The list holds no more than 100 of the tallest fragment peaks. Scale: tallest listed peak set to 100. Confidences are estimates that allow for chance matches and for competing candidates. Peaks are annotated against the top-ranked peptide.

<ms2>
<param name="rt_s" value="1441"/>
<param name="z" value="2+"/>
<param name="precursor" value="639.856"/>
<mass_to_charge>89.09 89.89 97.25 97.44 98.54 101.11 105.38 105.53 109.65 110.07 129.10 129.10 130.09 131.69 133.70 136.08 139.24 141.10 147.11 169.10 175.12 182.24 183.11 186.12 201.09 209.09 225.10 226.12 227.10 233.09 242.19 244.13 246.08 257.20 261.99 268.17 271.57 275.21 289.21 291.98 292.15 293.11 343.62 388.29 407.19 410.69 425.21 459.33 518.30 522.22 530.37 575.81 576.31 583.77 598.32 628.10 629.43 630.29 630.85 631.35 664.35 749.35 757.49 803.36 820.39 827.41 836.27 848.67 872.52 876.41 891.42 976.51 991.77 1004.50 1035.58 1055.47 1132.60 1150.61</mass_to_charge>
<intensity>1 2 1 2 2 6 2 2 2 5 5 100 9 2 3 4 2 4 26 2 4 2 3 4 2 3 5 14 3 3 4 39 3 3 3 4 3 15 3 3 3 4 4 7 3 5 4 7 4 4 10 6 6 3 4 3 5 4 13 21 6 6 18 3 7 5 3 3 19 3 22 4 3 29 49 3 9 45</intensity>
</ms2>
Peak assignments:
147.11: y1 +K
275.21: y2 +K
388.29: y3 +L
459.33: y4 +A
530.37: y5 +A
629.43: y6 +V
757.49: y8 +GA
872.52: y9 +D
1035.58: y10 +Y
518.30: y10(2+)
1150.61: y11 +N(+0.98)
575.81: y11(2+)
244.13: b2 +KN(+0.98)
407.19: b3 +Y
522.22: b4 +D
749.35: b7 +GAV
820.39: b8 +A
410.69: b8(2+)
891.42: b9 +A
1004.50: b10 +L
1132.60: b11 +K
129.10: y1-18
130.09: y1-17
257.20: y2-18
226.12: b2-18
227.10: b2-17
803.36: b8-17
101.11: a1
976.51: a10
630.85: parent-18(2+)
631.35: parent-17(2+)
242.19: internal LK
136.08: immonium Y
576.31: y11(2+) iso1
Ranked matches:
1. KN(+0.98)YDGAVAALKK 0.99
Chemical formula: C57H95N15O18
Intensity explained: 79%
Bond coverage: 10 of 11
Order taken from the database: G5-A6

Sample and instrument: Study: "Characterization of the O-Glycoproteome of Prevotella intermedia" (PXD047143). The sample under study is from Prevotella intermedia ATCC 25611 = DSM 20706. The sample: strain: ATCC 25611. The digesting enzyme was trypsin. The data come from Orbitrap Fusion Lumos.